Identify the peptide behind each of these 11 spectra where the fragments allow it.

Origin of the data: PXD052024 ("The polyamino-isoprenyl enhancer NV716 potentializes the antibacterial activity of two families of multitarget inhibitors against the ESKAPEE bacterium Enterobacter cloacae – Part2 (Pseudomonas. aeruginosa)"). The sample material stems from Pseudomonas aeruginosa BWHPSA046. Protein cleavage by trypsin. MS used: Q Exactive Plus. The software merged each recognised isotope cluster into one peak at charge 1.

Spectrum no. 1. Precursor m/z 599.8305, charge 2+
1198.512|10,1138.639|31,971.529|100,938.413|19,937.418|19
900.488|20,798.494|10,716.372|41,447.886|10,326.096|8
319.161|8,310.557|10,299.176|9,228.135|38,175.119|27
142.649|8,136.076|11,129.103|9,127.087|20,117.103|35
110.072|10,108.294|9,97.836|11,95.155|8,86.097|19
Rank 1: VQAAIQGEQVR
Posterior probability: 90%
Alternative assignments: none
Theoretical neutral mass: 1197.6466 Da; Matched intensity: 51%
Fragment assignments: imm. L/I = 86.097; y1 = 175.119; b2 = 228.135; b3 = 299.176; y6 = 716.372; y8 = 900.488; y9 = 971.529

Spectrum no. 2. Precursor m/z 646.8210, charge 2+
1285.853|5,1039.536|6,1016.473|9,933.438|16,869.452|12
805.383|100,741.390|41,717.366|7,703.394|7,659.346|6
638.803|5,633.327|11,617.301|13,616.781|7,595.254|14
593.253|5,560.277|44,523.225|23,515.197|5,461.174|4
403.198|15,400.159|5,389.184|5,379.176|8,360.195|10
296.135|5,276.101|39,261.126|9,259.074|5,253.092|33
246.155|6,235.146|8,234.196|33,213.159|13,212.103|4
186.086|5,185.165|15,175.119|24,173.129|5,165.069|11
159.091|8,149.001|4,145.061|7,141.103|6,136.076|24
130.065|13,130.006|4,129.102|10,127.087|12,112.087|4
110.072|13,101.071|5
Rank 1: VLM[Oxidation]QPLTDM[Oxidation]GR
Posterior probability: 99%
Alternative assignments: none
Theoretical neutral mass: 1291.6264 Da; Matched intensity: 40%
Fragment assignments: imm. Q = 101.071; imm. R-NH3 = 112.087; y1 = 175.119; a2 = 185.165; b2 = 213.159; b3 = 360.195; y3 = 379.176; int(LM[Oxidation]Q) = 389.184; y7++ = 403.198; y5 = 595.254; y7-CH4SO = 741.390; y7 = 805.383; y8-CH4SO = 869.452; y8 = 933.438

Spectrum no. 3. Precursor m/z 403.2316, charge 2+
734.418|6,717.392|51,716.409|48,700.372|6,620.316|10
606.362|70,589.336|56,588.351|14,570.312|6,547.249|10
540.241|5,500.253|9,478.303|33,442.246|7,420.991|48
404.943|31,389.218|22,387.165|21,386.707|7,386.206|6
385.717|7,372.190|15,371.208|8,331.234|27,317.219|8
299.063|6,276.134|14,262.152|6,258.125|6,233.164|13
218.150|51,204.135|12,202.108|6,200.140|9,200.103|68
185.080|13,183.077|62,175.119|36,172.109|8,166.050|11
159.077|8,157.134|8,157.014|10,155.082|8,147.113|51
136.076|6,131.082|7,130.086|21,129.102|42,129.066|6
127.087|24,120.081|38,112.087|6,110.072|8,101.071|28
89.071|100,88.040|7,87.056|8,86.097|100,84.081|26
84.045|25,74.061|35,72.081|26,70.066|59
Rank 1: AQQFLAK
Posterior probability: 99%
Alternative assignments: none
Theoretical neutral mass: 804.4494 Da; Matched intensity: 53%
Fragment assignments: imm. Q-NH3 = 84.045; imm. K-NH3 = 84.081; imm. L/I = 86.097; imm. Q = 101.071; imm. F = 120.081; y1-H2O = 129.102; y1-NH3 = 130.086; y1 = 147.113; a2 = 172.109; b2-NH3 = 183.077; b2 = 200.103; y2-H2O = 200.140; y2 = 218.150; int(QF) = 276.134; y3 = 331.234; int(QFL) = 389.218; y4 = 478.303; y5-NH3 = 589.336; y5 = 606.362; y6-NH3 = 717.392; y6 = 734.418

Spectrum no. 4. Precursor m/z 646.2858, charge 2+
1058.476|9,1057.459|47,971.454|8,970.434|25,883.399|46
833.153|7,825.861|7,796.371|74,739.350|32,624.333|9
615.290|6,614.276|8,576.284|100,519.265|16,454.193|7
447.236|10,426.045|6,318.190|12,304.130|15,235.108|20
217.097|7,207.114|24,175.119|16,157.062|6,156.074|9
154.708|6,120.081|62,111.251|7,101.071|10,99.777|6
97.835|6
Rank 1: AYSGDIEAM[Oxidation]YR
Posterior probability: 90%
Alternative assignments: none
Theoretical neutral mass: 1290.5551 Da; Matched intensity: 25%
Fragment assignments: y1 = 175.119; a2 = 207.114; b2-H2O = 217.097; b2 = 235.108; b3-H2O = 304.130; y8 = 970.434; y9 = 1057.459

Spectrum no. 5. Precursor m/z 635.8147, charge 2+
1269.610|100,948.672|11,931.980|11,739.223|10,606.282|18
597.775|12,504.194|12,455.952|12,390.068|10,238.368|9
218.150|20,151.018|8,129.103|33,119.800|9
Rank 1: KDGNLHC[Carbamidomethyl]LDAK
Posterior probability: 60%
Alternative assignments: anything else (prob. 40%)
Fragment assignments: y1-H2O = 129.103; y2 = 218.150; y5 = 606.282

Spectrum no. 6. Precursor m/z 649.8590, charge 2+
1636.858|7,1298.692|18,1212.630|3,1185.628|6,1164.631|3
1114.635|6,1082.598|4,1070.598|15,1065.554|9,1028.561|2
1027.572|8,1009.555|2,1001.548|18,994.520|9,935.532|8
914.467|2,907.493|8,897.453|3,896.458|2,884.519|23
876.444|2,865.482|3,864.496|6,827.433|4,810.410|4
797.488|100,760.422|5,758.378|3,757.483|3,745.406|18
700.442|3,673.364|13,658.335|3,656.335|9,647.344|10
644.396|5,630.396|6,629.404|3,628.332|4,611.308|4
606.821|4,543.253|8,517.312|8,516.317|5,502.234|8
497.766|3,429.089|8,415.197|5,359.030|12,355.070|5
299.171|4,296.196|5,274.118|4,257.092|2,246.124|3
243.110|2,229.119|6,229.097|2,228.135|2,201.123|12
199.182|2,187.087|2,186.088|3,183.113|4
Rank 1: LDWSPAIEVLR
Posterior probability: 99%
Alternative assignments: none
Theoretical neutral mass: 1297.7030 Da; Matched intensity: 39%
Fragment assignments: a2 = 201.123; b2 = 229.119; b3 = 415.197; b4 = 502.234; y4 = 516.317; y5 = 629.404; y6 = 700.442; y7 = 797.488; y8 = 884.519; y9 = 1070.598; y10 = 1185.628

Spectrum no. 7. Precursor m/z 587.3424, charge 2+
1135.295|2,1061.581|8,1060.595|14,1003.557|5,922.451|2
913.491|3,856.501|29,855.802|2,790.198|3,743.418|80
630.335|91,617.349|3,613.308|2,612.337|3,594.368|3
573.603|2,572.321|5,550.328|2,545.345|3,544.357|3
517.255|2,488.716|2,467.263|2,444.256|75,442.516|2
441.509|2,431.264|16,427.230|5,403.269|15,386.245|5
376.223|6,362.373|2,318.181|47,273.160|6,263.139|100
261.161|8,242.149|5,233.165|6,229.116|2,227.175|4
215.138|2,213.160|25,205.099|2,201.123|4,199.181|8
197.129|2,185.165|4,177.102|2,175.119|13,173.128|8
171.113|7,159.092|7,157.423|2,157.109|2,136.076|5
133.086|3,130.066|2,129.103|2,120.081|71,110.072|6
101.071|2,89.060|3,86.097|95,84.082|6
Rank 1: IGFLLWPATR
Posterior probability: 99%
Alternative assignments: none
Theoretical neutral mass: 1172.6706 Da; Matched intensity: 71%
Fragment assignments: imm. L/I = 86.097; imm. F = 120.081; y1-H2O = 157.109; imm. W = 159.092; b2 = 171.113; y1 = 175.119; int(GF-CO) = 177.102; int(LL-CO) = 199.181; int(GF) = 205.099; int(LL) = 227.175; int(FL-CO) = 233.165; int(FL) = 261.161; b3 = 318.181; a4 = 403.269; y4-NH3 = 427.230; b4 = 431.264; y4 = 444.256; b5 = 544.357; y5-NH3 = 613.308; y5 = 630.335; y6 = 743.418; y7 = 856.501; y8 = 1003.557; y9 = 1060.595

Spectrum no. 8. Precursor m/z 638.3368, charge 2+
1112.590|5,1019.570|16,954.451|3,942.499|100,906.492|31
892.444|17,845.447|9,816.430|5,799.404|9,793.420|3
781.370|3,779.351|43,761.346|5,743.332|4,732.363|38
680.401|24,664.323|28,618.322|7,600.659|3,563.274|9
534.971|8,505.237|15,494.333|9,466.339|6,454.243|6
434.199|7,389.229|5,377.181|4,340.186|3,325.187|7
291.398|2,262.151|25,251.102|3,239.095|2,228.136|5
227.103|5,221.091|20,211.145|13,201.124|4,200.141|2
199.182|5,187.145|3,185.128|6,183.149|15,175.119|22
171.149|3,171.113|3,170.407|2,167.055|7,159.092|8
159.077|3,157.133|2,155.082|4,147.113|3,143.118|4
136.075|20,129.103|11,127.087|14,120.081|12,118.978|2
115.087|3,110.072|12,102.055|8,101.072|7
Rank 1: YGLPLNLASGDR
Posterior probability: 99%
Alternative assignments: none
Theoretical neutral mass: 1274.6619 Da; Matched intensity: 35%
Fragment assignments: imm. Y = 136.075; y1 = 175.119; b2 = 221.091; int(PLN) = 325.187; y4 = 434.199; y5 = 505.237; y6 = 618.322; y7 = 732.363; y8 = 845.447; y9 = 942.499

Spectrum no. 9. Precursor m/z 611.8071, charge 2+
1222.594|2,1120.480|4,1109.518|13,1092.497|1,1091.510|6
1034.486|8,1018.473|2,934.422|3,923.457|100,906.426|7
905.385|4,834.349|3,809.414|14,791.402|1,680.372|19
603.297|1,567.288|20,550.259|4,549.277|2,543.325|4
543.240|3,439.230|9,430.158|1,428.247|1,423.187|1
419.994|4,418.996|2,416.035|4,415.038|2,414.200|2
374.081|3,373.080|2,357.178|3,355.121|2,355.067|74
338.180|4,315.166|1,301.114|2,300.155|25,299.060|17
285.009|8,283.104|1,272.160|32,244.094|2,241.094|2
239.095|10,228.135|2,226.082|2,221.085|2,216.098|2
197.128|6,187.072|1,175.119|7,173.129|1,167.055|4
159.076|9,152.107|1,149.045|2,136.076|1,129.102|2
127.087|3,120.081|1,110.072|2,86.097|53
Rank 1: LDGQVVGDTYR
Posterior probability: 75%
Alternative assignments: anything else (prob. 25%)
Fragment assignments: imm. L/I = 86.097; imm. Y = 136.076; y1 = 175.119; int(DGQ) = 301.114; y2 = 338.180; b4 = 414.200; y3 = 439.230; precursor-NH3++ = 603.297; y7-H2O = 791.402; y7 = 809.414; y10-H2O = 1091.510; y10-NH3 = 1092.497; y10 = 1109.518

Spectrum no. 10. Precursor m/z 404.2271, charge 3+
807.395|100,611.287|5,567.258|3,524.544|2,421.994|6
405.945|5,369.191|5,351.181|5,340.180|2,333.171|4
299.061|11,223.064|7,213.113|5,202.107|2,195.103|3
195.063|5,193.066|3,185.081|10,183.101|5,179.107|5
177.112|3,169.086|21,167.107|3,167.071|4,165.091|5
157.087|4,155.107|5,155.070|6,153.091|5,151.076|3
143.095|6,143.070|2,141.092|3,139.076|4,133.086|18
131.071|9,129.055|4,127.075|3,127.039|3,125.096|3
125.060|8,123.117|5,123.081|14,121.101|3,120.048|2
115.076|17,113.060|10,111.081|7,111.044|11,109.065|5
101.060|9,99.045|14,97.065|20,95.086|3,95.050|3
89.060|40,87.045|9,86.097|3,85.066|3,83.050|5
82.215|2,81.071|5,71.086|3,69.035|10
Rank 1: unassigned

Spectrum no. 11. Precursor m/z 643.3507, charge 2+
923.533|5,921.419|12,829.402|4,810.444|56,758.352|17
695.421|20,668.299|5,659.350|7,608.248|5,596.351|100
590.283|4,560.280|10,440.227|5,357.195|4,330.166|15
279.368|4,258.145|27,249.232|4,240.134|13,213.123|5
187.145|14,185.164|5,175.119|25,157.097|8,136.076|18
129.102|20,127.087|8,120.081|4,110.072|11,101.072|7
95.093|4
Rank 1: not identified